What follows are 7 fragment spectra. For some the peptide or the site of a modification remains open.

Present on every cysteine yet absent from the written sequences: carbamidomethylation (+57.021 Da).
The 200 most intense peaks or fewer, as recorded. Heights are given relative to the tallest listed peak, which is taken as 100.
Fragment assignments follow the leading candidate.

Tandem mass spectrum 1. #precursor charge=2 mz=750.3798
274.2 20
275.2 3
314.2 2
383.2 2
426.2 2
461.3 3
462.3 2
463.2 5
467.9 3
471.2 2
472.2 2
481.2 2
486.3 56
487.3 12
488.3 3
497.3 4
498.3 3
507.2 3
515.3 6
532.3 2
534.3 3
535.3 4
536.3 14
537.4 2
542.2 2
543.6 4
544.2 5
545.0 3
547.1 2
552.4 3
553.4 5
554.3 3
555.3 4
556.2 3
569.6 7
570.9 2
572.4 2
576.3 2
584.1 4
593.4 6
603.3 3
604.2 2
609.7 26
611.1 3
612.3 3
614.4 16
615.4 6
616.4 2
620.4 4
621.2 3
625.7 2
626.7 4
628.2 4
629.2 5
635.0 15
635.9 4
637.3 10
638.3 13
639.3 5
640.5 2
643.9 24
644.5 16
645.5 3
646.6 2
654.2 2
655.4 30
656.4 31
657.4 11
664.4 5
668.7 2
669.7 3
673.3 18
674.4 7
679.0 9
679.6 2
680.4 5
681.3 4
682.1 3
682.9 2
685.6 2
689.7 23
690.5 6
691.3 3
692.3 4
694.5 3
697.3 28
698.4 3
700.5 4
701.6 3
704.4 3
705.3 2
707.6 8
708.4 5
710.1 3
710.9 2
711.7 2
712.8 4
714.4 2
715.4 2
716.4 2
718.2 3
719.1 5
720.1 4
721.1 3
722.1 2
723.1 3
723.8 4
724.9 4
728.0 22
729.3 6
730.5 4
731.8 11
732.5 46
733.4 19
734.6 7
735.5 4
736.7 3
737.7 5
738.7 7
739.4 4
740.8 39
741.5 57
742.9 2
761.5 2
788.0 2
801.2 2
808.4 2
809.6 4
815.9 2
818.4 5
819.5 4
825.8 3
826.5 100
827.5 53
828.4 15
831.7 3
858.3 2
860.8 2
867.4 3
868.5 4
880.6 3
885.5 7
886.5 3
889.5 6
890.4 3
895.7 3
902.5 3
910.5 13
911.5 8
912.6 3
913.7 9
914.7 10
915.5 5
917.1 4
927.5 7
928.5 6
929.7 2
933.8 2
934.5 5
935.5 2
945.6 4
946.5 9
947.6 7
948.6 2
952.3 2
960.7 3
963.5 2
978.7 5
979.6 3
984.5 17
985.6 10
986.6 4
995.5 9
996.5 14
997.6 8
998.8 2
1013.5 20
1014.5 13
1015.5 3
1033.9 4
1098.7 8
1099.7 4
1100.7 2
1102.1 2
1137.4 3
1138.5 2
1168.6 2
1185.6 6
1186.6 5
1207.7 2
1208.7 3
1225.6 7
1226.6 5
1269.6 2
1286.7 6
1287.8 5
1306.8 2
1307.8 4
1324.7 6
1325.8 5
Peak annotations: 274.2 y2 | 486.3 y4 | 614.4 y5 | 729.3 y6 | 826.5 y7 | 927.5 y8 | 984.5 y9 | 1185.6 y11 | 643.9 y12^2 | 314.2 b3 | 515.3 b5 | 572.4 b6 | 673.3 b7 | 885.5 b9 | 1013.5 b10 | 1225.6 b12 | 1324.7 b13 | 808.4 y7-H2O | 910.5 y8-NH3 | 635.0 y12-H2O^2 | 383.2 b4-H2O | 497.3 b5-H2O | 555.3 b6-NH3 | 655.4 b7-H2O | 656.4 b7-NH3 | 867.4 b9-H2O | 995.5 b10-H2O | 996.5 b10-NH3 | 740.8 parent-H2O^2 | 615.4 y5 13C | 657.4 b7-NH3 13C | 674.4 b7 13C | 827.5 y7 13C | 886.5 b9 13C | 911.5 y8-NH3 13C | 985.6 y9 13C | 997.6 b10-NH3 13C | 1014.5 b10 13C | 1186.6 y11 13C | 1226.6 b12 13C | 1325.8 b13 13C
Best hit: VLTSNGTPDQPDVR via the M+1 peak
How sure: confident, 99%
Mods: none; Formula: C62H103N19O24; Share of listed intensity explained: 43%; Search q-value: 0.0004

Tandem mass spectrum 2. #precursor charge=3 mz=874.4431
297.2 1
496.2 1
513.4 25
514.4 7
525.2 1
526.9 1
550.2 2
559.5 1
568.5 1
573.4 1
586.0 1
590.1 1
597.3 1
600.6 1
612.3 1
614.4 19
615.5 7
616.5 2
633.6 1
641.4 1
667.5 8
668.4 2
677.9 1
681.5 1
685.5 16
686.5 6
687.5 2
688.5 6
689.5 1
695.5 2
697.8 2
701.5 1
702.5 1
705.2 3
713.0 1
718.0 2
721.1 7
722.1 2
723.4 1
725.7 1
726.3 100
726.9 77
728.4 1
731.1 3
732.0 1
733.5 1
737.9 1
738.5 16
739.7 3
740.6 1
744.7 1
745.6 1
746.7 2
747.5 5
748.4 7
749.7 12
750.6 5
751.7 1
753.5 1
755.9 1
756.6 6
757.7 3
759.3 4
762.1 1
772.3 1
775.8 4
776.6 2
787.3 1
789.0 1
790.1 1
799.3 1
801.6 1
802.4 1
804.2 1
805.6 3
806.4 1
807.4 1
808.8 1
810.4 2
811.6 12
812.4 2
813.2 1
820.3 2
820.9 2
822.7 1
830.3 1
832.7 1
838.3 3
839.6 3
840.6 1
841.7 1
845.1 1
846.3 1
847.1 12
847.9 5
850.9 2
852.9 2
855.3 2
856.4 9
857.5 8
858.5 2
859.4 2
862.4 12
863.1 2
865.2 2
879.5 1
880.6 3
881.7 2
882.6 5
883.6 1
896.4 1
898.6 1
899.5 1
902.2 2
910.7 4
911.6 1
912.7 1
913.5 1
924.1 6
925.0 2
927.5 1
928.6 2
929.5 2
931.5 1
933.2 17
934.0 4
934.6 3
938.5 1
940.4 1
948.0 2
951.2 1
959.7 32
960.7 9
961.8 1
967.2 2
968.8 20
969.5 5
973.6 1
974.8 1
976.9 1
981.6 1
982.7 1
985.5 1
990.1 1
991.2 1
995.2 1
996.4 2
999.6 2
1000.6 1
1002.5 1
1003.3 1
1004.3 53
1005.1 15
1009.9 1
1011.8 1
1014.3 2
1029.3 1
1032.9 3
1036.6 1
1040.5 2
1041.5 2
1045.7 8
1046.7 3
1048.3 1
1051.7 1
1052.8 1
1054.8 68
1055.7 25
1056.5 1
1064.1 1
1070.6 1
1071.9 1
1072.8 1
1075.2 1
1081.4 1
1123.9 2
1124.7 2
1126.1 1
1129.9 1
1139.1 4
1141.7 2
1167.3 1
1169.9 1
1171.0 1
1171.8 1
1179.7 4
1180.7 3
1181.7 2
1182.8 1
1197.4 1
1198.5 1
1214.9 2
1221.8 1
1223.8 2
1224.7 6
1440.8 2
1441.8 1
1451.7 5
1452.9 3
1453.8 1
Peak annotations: 513.4 y5 | 614.4 y6 | 685.5 y7 | 756.6 y8 | 928.6 y10 | 811.6 b18^2 | 847.1 b19^2 | 882.6 b20^2 | 933.2 b21^2 | 968.8 b22^2 | 1004.3 b23^2 | 1054.8 b24^2 | 667.5 y7-H2O | 738.5 y8-H2O | 959.7 b22-H2O^2 | 856.4 y20-H2O^2 or y20-NH3^2 | 514.4 y5 13C | 615.5 y6 13C | 668.4 y7-H2O 13C | 686.5 y7 13C | 739.7 y8-H2O 13C | 757.7 y8 13C | 929.5 y10 13C
Best hit: HASHTSPSSATATATAAAAATAATPAGLR via the M+1 peak
How sure: confident, 99%
Mods: none; Formula: C108H178N36O40; Share of listed intensity explained: 38%; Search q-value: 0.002

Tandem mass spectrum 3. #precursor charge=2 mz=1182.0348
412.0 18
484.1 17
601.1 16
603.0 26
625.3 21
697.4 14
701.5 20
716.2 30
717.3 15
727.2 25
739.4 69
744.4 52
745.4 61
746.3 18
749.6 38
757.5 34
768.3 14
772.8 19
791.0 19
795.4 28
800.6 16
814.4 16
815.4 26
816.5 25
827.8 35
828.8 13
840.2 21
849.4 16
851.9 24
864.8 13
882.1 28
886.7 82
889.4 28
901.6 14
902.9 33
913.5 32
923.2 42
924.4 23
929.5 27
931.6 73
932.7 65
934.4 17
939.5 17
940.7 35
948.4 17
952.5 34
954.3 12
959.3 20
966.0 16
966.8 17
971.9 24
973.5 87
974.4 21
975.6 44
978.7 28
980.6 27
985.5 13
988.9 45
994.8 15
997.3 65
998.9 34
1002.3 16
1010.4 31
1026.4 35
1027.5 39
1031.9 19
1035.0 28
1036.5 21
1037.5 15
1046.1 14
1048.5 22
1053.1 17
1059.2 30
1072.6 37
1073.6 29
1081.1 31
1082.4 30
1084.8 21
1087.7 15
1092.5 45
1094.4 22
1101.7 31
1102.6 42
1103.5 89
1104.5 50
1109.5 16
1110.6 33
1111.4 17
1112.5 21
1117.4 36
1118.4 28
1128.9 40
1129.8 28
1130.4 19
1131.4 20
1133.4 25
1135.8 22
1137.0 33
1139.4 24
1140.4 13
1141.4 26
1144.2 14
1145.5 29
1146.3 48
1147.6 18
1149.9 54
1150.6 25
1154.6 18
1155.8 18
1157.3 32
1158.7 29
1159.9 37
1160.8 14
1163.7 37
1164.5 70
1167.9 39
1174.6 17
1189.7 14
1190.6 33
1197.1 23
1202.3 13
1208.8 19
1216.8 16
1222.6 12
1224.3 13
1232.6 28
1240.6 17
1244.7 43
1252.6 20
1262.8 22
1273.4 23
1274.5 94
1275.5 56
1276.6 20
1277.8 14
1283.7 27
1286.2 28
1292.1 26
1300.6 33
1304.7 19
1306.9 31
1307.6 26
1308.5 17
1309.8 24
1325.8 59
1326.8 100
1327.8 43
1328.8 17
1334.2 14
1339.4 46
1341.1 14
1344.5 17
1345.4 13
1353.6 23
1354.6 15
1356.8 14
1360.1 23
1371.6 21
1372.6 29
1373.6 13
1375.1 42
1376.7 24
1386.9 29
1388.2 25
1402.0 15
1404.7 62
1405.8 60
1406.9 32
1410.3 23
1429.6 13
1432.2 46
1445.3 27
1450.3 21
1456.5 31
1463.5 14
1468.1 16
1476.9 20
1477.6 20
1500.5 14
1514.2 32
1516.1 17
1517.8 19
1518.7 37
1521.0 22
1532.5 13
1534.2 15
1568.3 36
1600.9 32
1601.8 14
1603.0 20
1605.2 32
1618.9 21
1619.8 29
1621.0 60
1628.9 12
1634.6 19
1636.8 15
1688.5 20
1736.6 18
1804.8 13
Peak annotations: 484.1 y4 | 815.4 y7 | 886.7 y8 | 973.5 y9 | 1072.6 y10 | 1244.7 y12 | 1404.7 y13 | 1517.8 y14 | 1618.9 y15 | 1102.6 y20^2 | 1371.6 b13-H2O | 744.4 y6 or b7 | 974.4 y9 13C | 1073.6 y10 13C | 1405.8 y13 13C
Best hit: GTPEDEDTICATVSAAPYHTAR via the M+1 peak
How sure: probable, 90%
Mods: only the fixed ones; Formula: C98H152N28O38S; Share of listed intensity explained: 11%; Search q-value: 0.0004

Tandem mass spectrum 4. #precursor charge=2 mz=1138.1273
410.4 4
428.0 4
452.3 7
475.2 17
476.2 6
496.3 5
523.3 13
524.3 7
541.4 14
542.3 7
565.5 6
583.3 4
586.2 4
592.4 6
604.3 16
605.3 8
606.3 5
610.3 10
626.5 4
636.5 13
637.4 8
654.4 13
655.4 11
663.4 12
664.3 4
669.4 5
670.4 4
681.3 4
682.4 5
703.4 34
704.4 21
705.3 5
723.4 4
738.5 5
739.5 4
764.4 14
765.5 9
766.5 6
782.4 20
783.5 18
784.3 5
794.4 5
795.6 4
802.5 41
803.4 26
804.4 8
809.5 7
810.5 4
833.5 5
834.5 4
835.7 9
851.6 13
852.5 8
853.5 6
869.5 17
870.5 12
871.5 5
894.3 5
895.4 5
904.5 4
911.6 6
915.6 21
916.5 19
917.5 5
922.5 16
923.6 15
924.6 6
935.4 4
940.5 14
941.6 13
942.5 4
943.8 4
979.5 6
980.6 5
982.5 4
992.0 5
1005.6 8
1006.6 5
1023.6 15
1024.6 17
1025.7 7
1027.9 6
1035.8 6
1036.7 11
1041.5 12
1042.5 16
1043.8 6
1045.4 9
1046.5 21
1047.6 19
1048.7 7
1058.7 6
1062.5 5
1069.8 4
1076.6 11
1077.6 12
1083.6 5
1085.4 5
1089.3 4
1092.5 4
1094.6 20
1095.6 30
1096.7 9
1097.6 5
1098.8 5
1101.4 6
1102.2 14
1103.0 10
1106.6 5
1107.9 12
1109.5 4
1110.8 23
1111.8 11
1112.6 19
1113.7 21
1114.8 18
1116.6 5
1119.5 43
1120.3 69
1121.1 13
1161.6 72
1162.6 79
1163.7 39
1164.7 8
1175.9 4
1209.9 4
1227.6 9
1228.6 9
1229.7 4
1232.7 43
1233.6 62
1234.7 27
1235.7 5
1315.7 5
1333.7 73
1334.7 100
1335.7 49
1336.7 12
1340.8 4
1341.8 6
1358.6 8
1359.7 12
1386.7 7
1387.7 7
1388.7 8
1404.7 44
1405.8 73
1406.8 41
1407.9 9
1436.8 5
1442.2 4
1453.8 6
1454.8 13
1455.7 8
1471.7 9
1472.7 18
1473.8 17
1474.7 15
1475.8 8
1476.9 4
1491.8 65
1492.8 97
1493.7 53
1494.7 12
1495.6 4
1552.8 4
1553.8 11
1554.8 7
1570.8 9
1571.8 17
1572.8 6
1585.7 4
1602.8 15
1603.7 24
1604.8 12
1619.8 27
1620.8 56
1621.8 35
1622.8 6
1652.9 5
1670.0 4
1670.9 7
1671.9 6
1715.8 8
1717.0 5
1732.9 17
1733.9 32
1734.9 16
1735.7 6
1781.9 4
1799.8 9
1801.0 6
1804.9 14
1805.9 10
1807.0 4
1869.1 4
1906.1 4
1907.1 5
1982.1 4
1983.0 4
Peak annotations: 475.2 y5 | 604.3 y6 | 703.4 y7 | 802.5 y8 | 915.6 y9 | 1046.5 y10 | 1161.6 y11 | 1232.7 y12 | 1333.7 y13 | 1404.7 y14 | 1491.8 y15 | 1619.8 y16 | 1732.9 y17 | 1045.4 y21^2 | 541.4 b6 | 654.4 b7 | 782.4 b8 | 869.5 b9 | 940.5 b10 | 1041.5 b11 | 1112.6 b12 | 1227.6 b13 | 1358.6 b14 | 1471.7 b15 | 1570.8 b16 | 1670.0 b17 | 1315.7 y13-H2O | 1386.7 y14-H2O | 1387.7 y14-NH3 | 1602.8 y16-NH3 | 452.3 b5-H2O | 523.3 b6-H2O | 636.5 b7-H2O | 764.4 b8-H2O | 851.6 b9-H2O | 922.5 b10-H2O | 1023.6 b11-H2O | 1024.6 b11-NH3 | 1094.6 b12-H2O | 1095.6 b12-NH3 | 1341.8 b14-NH3 | 1453.8 b15-H2O | 1454.8 b15-NH3 | 1552.8 b16-H2O | 1553.8 b16-NH3 | 1652.9 b17-NH3 | 1781.9 b18-NH3 | 1869.1 b19-NH3 | 1982.1 b20-NH3 | 626.5 a7 | 476.2 y5 13C | 605.3 y6 13C | 803.4 y8 13C | 870.5 b9 13C | 1025.7 b11-NH3 13C | 1096.7 b12-NH3 13C | 1228.6 b13 13C | 1455.7 b15-NH3 13C | 1554.8 b16-NH3 13C | 1983.0 b20-NH3 13C
Best hit: LALATALQSATADMIVVESLAGK via the M+2 peak
How sure: confident, 99%
Mods: none; Formula: C99H173N25O33S; Share of listed intensity explained: 35%; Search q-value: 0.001

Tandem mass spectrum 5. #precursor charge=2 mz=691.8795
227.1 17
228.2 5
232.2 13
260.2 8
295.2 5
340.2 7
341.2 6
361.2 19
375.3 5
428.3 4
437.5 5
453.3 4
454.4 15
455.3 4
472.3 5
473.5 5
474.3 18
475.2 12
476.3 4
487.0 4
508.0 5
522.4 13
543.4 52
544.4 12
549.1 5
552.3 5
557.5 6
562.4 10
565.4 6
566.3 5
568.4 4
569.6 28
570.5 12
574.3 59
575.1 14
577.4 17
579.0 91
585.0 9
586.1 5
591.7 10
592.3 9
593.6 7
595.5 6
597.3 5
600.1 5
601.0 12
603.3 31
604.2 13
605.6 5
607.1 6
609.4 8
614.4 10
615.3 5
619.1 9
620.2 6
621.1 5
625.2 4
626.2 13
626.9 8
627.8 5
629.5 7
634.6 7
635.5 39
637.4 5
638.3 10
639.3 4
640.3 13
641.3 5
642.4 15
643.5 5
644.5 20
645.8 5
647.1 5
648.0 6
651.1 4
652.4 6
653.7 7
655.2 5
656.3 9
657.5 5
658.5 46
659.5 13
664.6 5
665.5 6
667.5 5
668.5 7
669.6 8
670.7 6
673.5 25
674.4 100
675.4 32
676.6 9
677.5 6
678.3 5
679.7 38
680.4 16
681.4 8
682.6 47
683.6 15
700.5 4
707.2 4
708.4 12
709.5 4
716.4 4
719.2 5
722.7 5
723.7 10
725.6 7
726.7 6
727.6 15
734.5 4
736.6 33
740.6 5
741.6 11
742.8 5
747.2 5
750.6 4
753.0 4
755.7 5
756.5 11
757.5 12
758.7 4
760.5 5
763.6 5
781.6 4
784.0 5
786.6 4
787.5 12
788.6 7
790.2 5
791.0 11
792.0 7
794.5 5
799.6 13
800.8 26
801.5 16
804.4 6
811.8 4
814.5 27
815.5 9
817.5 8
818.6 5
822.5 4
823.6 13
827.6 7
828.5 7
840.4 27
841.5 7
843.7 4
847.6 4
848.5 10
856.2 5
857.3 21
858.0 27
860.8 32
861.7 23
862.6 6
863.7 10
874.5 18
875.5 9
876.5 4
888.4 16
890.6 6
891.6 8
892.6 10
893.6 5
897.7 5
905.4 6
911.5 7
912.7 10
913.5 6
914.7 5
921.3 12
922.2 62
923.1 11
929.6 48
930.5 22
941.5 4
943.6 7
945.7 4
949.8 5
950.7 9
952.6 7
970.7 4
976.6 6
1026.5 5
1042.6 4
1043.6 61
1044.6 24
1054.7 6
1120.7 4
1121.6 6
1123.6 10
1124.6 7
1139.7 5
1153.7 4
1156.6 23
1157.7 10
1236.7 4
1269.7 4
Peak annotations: 260.2 y2 | 375.3 y3 | 543.4 y5 | 658.5 y6 | 757.5 y7 | 814.5 y8 | 929.6 y9 | 1043.6 y10 | 522.4 y10^2 | 1156.6 y11 | 579.0 y11^2 | 1269.7 y12 | 635.5 y12^2 | 227.1 b2 | 454.4 b4 | 840.4 b8 | 1123.6 b11 | 1236.7 b12 | 428.3 y4-H2O | 911.5 y9-H2O | 1139.7 y11-NH3 | 552.3 b5-NH3 | 609.4 b6-NH3 | 822.5 b8-H2O | 682.6 parent-H2O^2 | 455.3 b4 13C | 544.4 y5 13C | 659.5 y6 13C | 758.7 y7 13C | 815.5 y8 13C | 841.5 b8 13C | 930.5 y9 13C | 1044.6 y10 13C | 1124.6 b11 13C | 1157.7 y11 13C
Best hit: LLLNN[Deamidated]GVDPADLK
How sure: confident, 98%
Mods: deamidation on N5; Formula: C61H103N15O21; Mass error: -0.6 ppm; Share of listed intensity explained: 30%; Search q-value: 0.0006

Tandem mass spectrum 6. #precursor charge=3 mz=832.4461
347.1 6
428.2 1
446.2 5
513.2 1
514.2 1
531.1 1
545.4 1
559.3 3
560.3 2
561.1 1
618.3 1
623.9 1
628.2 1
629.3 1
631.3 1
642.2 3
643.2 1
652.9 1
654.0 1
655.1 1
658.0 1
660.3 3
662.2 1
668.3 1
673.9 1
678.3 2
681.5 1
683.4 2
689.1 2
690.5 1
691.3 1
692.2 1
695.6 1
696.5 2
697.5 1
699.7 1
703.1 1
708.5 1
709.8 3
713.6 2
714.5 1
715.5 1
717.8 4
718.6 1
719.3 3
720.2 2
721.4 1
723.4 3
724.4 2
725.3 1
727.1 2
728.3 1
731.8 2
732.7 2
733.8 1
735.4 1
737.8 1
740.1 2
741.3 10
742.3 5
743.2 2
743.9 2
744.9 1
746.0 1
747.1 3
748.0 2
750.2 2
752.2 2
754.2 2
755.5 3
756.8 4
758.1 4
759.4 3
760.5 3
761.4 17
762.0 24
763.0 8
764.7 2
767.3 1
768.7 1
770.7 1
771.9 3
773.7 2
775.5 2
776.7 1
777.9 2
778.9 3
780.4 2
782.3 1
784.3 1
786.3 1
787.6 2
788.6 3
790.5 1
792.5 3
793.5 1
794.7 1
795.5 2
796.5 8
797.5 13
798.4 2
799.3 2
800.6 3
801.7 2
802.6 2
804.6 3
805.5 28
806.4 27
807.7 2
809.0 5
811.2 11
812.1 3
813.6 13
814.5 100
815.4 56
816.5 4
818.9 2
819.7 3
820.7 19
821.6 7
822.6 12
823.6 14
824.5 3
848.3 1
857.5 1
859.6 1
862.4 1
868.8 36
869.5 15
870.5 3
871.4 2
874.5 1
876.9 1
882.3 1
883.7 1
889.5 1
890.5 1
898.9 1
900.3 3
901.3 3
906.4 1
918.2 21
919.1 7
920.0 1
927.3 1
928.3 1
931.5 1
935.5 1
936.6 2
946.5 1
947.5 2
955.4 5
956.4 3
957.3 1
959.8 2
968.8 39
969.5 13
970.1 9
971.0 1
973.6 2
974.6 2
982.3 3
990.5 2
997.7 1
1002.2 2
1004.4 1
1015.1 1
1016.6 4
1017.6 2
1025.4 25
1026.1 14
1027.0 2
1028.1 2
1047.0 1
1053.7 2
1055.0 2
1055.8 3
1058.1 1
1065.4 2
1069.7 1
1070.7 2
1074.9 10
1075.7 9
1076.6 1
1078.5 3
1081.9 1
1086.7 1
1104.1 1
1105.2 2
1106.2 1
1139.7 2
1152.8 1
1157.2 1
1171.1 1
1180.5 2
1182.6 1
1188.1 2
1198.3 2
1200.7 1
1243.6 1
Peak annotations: 811.2 y15^2 | 868.8 y16^2 | 918.2 y17^2 | 968.8 y18^2 | 1025.4 y19^2 | 1074.9 y20^2 | 347.1 b3 | 446.2 b4 | 559.3 b5 | 660.3 b6 | 759.4 b7 | 973.6 b9 | 741.3 b7-H2O | 761.4 y14^2 or b15-H2O^2 | 560.3 b5 13C | 742.3 b7-H2O 13C | 974.6 b9 13C
Best hit: CGEVLTVDVPPEVSGIDLTPLKR via the M+1 peak
How sure: probable, 90%
Mods: only the fixed ones; Formula: C109H184N28O36S; Share of listed intensity explained: 23%; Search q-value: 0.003

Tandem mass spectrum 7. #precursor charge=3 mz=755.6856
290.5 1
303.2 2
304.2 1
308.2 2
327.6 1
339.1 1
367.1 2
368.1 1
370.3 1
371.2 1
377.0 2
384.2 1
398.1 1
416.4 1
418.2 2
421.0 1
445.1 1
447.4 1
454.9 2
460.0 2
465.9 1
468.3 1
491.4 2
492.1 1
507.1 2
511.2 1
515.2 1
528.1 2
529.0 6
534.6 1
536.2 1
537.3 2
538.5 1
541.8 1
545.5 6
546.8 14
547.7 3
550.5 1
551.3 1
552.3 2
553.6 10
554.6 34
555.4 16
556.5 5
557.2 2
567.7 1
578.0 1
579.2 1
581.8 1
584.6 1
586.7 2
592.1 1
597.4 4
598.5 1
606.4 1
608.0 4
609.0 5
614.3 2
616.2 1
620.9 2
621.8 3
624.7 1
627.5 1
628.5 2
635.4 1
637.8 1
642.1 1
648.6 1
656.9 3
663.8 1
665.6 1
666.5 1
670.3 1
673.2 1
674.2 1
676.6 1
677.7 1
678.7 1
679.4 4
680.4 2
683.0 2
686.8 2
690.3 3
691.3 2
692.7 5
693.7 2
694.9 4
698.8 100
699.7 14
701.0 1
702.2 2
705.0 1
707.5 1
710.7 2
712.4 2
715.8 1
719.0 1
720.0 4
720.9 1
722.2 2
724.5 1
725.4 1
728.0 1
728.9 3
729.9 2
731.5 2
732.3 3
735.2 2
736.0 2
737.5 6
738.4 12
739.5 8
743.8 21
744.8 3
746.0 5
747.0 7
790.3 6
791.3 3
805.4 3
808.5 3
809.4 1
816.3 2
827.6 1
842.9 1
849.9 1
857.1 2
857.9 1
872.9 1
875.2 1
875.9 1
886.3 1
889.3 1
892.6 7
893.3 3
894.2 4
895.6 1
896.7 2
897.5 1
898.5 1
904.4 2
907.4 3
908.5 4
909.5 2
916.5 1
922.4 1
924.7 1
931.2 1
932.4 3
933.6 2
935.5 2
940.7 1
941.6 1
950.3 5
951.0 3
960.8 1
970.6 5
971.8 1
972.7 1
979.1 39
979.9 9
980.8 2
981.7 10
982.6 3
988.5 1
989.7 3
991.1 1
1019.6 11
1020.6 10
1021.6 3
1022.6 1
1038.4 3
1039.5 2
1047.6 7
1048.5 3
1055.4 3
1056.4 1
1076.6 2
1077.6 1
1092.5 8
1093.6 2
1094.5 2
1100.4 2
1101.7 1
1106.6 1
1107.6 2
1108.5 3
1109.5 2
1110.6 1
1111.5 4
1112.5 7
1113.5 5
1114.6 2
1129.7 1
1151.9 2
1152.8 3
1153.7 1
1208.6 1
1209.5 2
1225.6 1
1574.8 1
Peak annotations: 303.2 y3 | 690.3 y7 | 805.4 y8 | 1055.4 y10 | 1112.5 y11 | 308.2 b3 | 808.5 b8 | 907.4 b9 | 790.3 b8-H2O | 809.4 b8 13C | 1056.4 y10 13C | 1113.5 y11 13C
Best hit: AVHGDAQEVMLGYSDSGKDAGR via the M+2 peak
How sure: possible, 60%
Competing matches: AVHGDAQ[Deamidated]EVMLGYSDSGKDAGR via the M+1 peak (unlikely, 30%)
Either deamidation, or the instrument picked a heavier isotope.

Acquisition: Material from Chlamydomonas reinhardtii was analysed. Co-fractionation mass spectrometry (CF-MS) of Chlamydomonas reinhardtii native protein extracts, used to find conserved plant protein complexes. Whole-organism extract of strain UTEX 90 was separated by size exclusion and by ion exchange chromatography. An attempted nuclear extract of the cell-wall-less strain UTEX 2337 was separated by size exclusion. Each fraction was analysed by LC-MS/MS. The peptides come from proteins digested with trypsin. Expect fragment mass errors of up to 0.5 m/z.